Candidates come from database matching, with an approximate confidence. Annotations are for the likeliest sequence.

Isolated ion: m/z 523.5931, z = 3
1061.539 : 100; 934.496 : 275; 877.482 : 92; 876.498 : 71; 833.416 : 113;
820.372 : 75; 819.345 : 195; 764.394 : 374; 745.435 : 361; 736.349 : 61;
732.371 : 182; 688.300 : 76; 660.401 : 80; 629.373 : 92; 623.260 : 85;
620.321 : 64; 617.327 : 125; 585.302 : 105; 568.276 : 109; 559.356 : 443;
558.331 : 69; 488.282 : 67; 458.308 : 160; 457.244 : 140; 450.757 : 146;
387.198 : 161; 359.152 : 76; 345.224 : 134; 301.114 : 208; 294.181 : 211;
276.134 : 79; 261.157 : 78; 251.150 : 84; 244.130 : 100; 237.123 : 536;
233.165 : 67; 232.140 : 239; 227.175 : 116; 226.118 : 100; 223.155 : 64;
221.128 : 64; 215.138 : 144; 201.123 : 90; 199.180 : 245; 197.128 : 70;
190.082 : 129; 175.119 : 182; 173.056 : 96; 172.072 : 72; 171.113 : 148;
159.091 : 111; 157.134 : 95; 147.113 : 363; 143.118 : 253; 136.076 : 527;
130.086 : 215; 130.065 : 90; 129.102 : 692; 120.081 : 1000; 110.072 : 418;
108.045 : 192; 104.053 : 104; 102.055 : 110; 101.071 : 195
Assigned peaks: imm(Q) 101.071, imm(F) 120.081, y(1)-H2O 129.102, y(1)-NH3 130.086, imm(Y) 136.076, y(1) 147.113, a(2) 237.123, y(2) 294.181, y(3) 457.244, y(4)-NH3 568.276, y(4) 585.302, b(5) 623.260, y(5) 732.371, b(6) 736.349, b(7)-NH3 820.372, y(6) 833.416, y(8) 1061.539
Putative IDs:
  TYDKDITFQYFK | firm
PTMs: none; Formula: C75H105N15O22; Precursor error: +1.0 ppm; Share of listed intensity explained: 41%; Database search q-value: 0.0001; Neutral mass: 1567.757 Da
Probable second peptide in the scan: LGIFENLNK [z=2] - b(2) 171.113, y(2) 261.157, y(4) 488.282, y(5) 617.327, y(6) 764.394, y(7) 877.482, y(8) 934.496

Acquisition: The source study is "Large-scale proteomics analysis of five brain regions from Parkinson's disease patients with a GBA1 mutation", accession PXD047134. Material from Homo sapiens was analysed. Sample details: material: brain tissue; clinical group: idiopathic Parkinson's disease. enzyme=trypsin. Spectra were acquired by HCD fragmentation; the instrument was Q Exactive HF.